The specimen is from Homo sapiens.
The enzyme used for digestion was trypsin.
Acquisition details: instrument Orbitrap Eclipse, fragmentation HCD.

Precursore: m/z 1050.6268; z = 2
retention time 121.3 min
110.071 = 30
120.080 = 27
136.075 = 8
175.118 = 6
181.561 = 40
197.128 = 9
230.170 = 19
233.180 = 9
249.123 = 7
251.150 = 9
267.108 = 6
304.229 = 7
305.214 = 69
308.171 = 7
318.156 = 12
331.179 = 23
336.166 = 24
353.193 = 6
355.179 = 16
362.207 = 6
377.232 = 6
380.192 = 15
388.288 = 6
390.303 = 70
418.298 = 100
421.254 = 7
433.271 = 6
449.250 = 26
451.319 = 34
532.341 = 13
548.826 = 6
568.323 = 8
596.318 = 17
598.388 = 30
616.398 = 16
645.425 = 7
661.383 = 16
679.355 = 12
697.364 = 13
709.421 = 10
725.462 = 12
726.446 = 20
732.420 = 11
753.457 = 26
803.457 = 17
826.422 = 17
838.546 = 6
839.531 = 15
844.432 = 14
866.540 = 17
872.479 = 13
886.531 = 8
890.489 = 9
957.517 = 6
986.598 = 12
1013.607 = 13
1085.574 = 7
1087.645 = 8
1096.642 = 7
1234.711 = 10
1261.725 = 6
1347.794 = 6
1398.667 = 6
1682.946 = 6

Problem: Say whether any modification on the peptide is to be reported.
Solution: The answer is yes: a TMTpro tag on the N-terminus and a TMTpro tag on K12.

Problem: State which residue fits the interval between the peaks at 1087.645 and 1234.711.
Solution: Observed 147.066, residue mass 147.068, matched to phenylalanine (F).

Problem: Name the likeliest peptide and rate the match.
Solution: (tmtpro)-IPTHLFTFIQFK(tmtpro)
Posterior probability: 0.99

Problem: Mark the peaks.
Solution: 110.071 imm. H | 120.080 imm. F | 249.123 internal-FT | 251.150 internal-HL | 305.214 whole tag | 318.156 internal-PTH-H2O | 336.166 internal-PTH | 362.207 internal-LFT | 390.303 a1 | 418.298 b1 | 449.250 internal-PTHL | 451.319 y1 | 548.826 b7-H2O^2+ | 596.318 internal-PTHLF | 598.388 y2 | 616.398 b3 | 697.364 internal-PTHLFT | 709.421 y3-NH3 | 725.462 a4 | 726.446 y3 | 753.457 b4 | 838.546 a5 | 839.531 y4 | 866.540 b5 | 986.598 y5 | 1013.607 b6 | 1087.645 y6 | 1096.642 b7-H2O | 1234.711 y7 | 1261.725 b8 | 1347.794 y8 | 1682.946 y11

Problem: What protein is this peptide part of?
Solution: RNA-binding protein RO60 (RO60, P10155), residues 121 to 132.

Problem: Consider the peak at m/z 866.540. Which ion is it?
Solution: The peak at m/z 866.540 is the ion b5, which here means the first 5 residues (IPTHL), charge 1+.

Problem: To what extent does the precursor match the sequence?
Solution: Calc. m/z 1050.6287, error -1.8 ppm.